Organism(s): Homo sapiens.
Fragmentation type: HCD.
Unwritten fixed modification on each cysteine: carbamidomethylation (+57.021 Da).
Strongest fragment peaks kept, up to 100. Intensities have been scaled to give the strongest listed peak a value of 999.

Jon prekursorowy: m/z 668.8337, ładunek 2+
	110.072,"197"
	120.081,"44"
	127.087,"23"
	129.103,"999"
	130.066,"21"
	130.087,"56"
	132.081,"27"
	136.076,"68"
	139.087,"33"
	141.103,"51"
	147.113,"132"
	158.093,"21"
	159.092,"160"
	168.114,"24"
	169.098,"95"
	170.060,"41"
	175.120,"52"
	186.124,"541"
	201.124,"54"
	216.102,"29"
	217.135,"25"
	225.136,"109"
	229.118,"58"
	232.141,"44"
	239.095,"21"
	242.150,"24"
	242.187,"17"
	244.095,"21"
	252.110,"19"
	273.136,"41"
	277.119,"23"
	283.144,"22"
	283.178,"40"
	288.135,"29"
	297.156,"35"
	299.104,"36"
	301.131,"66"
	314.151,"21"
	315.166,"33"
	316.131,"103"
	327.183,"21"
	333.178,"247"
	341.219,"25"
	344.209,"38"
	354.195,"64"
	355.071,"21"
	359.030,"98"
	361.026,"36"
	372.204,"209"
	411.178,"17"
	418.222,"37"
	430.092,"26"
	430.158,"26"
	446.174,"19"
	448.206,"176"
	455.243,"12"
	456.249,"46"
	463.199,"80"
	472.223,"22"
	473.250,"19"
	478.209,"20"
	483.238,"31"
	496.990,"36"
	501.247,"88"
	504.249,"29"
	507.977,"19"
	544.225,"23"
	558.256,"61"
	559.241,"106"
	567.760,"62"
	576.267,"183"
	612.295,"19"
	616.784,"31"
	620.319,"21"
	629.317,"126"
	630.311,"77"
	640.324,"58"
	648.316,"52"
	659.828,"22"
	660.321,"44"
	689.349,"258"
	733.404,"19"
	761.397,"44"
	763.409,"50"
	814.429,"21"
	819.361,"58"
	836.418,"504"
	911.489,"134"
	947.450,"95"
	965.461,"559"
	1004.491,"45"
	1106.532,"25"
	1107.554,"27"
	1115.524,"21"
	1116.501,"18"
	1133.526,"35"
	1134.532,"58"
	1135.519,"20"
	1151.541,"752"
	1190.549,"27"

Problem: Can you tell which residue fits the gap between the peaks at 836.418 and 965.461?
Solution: Observed 129.043, residue mass 129.043, matched to glutamate (E).

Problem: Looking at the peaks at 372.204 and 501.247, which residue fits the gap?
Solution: Subtraction gives 129.043, which matches the residue mass of glutamate (E) (129.043).

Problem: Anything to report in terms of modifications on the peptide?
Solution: No, none to report.

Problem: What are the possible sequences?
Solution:
1. GKWEFLQDGEK | 0.99

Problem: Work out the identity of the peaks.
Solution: 120.081 [immonium F] | 129.103 [y1-H2O] | 130.087 [y1-NH3] | 147.113 [y1] | 159.092 [immonium W] | 168.114 [b2-H2O] | 169.098 [b2-NH3] | 186.124 [b2] | 242.150 [internal LQ] | 244.095 [internal QD] | 277.119 [internal EF] | 288.135 [internal WE-CO] | 315.166 [y3-H2O] | 316.131 [internal WE] | 333.178 [y3] | 344.209 [a3] | 354.195 [b3-H2O] | 372.204 [b3] | 430.158 [internal QDGE] | 448.206 [y4] | 463.199 [internal WEF] | 473.250 [a4] | 483.238 [y8^2] | 501.247 [b4] | 504.249 [internal FLQD] | 558.256 [y5-H2O] | 559.241 [y5-NH3] | 567.760 [y9-NH3^2] | 576.267 [y5] | 620.319 [a5] | 630.311 [b5-H2O] | 640.324 [y10^2] | 648.316 [b5] | 659.828 [prec-H2O^2] | 660.321 [prec-NH3^2] | 689.349 [y6] | 733.404 [a6] | 761.397 [b6] | 836.418 [y7] | 947.450 [y8-H2O] | 965.461 [y8] | 1004.491 [b8] | 1133.526 [y9-H2O] | 1151.541 [y9] | 1190.549 [b10]

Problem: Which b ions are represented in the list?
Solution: b2, b3, b4, b5, b6, b8 and b10.

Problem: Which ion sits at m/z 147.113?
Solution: m/z 147.113 is y1: the last residue (K), charge 1+.

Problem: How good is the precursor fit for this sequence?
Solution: The calculated m/z is 668.8302, so the error is +5.2 ppm.

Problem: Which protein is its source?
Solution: ADP-ribosylhydrolase ARH1 (ADPRH, P54922), residues 22 to 32.